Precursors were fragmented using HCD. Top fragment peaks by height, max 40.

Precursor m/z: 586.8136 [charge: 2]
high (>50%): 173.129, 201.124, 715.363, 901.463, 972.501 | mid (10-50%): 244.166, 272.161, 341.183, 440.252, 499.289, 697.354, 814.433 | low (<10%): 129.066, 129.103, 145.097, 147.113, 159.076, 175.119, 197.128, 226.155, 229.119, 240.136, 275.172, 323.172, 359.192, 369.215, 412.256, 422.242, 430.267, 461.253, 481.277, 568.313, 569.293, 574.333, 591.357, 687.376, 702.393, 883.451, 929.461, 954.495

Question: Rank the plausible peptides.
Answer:
1) SLASVESPGTPK: very strong

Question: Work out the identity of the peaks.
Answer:
129.103  y1-H2O
147.113  y1
159.076  int. AS
173.129  a2
201.124  b2
226.155  y2-H2O
229.119  int. VE
244.166  y2
272.161  b3
341.183  b4-H2O
359.192  b4
440.252  b5-H2O
481.277  y5-H2O
499.289  y5
568.313  y6-H2O
569.293  b6-H2O
697.354  y7-H2O
715.363  y7
814.433  y8
883.451  y9-H2O
901.463  y9
929.461  b10
954.495  y10-H2O
972.501  y10

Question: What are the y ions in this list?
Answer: y1, y2, y5, y7, y8, y9 and y10.

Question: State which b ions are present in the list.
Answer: b2, b3, b4 and b10.

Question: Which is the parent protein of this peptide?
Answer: Mitotic interactor and substrate of PLK1 (MISP, Q8IVT2), residues 278 to 289.